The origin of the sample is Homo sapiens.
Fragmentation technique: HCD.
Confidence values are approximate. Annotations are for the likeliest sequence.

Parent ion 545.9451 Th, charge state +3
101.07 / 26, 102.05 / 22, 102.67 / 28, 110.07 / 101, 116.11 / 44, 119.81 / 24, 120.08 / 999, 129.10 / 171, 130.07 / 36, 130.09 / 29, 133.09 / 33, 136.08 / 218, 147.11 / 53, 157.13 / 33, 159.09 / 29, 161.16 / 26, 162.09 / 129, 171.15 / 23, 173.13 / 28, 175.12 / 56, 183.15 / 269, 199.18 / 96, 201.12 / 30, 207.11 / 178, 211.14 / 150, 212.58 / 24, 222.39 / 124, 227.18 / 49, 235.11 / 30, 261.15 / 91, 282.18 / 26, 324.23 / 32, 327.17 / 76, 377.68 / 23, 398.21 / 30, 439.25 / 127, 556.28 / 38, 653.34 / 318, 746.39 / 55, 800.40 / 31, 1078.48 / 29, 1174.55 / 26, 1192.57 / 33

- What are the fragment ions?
  147.11: y1, 261.15: y2, 398.21: y3, 556.28: y5, 653.34: y6, 327.17: y6²⁺, 800.40: y7, 1078.48: y9, 235.11: b2, 129.10: y1-H2O, 130.09: y1-NH3, 1174.55: y10-NH3, 207.11: a2, 183.15: internal-PI-CO, 199.18: internal-II-CO, 211.14: internal-PI, 227.18: internal-II, 324.23: internal-PII, 439.25: internal-PIID, 110.07: immonium H, 120.08: immonium F, 136.08: immonium Y

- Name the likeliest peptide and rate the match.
  FSPIIDYFPGTHNK [0.99]

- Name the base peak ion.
  The ion immonium F accounts for m/z 120.08: the immonium ion of phenylalanine.

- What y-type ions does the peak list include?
  y1, y2, y3, y5, y6, y7 and y9.

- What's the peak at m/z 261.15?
  m/z 261.15 is identified as y2, representing the last 2 residues (NK), charge 1+.